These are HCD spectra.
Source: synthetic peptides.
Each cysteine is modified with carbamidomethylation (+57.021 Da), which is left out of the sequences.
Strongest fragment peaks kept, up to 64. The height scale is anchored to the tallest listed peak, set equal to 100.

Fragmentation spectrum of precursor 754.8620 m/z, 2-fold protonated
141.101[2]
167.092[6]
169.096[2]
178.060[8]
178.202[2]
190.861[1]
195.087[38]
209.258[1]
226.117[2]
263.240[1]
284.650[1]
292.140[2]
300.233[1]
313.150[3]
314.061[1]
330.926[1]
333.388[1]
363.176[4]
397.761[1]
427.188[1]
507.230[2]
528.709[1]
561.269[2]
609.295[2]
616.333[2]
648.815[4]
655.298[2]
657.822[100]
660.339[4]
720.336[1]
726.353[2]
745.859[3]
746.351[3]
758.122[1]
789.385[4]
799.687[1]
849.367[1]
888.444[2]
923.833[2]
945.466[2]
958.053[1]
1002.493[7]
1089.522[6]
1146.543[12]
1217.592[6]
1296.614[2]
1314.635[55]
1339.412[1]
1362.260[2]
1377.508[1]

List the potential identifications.
1. GHPAGSGGVEVNGGSAR	confident, 99%

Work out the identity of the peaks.
561.269 y6, 660.339 y7, 789.385 y8, 888.444 y9, 945.466 y10, 1002.493 y11, 1089.522 y12, 1146.543 y13, 1217.592 y14, 609.295 y14²⁺, 1314.635 y15, 657.822 y15²⁺, 726.353 y16²⁺, 195.087 b2, 292.140 b3, 363.176 b4, 507.230 b6, 720.336 b9, 1296.614 y15-H2O, 648.815 y15-H2O²⁺, 167.092 a2, 745.859 prec-H2O²⁺, 746.351 prec-NH3²⁺, 141.101 internal PA-CO, 169.096 internal PA, 226.117 internal PAG, 313.150 internal PAGS

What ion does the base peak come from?
m/z 657.822 corresponds to y15²⁺, i.e. the last 15 residues (PAGSGGVEVNGGSAR), charge 2+.

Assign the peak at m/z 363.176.
m/z 363.176 represents b4, namely the first 4 residues (GHPA), charge 1+.

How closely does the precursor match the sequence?
m/z (calc) = 754.8637; error = -2.2 ppm.